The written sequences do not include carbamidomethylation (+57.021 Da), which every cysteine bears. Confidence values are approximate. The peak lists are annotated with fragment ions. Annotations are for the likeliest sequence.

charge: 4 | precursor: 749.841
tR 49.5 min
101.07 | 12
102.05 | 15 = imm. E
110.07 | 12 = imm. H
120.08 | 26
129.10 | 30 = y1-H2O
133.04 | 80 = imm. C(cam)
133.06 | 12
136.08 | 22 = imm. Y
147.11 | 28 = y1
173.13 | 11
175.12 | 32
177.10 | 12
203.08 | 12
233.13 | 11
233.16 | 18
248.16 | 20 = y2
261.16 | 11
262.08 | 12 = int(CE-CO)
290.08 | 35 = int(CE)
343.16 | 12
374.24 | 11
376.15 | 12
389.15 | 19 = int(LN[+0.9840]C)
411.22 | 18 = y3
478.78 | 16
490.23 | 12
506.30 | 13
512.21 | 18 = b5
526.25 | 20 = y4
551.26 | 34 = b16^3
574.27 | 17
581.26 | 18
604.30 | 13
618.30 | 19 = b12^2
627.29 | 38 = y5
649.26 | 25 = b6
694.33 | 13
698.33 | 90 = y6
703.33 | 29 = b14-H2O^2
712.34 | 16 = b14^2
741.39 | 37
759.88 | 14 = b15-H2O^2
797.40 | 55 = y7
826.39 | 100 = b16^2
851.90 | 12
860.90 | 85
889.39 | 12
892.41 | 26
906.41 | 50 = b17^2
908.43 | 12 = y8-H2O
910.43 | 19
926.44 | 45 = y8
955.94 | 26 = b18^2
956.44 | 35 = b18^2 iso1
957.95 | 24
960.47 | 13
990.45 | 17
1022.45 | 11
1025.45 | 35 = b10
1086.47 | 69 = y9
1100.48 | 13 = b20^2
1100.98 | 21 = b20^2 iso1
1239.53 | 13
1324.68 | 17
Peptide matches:
* SASHEHPAAHPLSTLN[+0.9840]CVCEVATDYTK (0.95)
Matched intensity: 65%; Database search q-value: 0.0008; Protein: Spectrin beta chain (LOC116290061, A0A6P8HCV3); Residues whose order the peaks leave open: S1-E5, P7-H10, P11-L12, S13-T14, L15-N16

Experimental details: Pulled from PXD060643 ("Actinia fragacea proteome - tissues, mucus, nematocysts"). Source species: Actinia fragacea. Conditions of this sample: material: nematocysts; extract: SDT buffer protein extract, trypsin digest. Protease for the digest: trypsin. Acquisition was done on Q Exactive HF.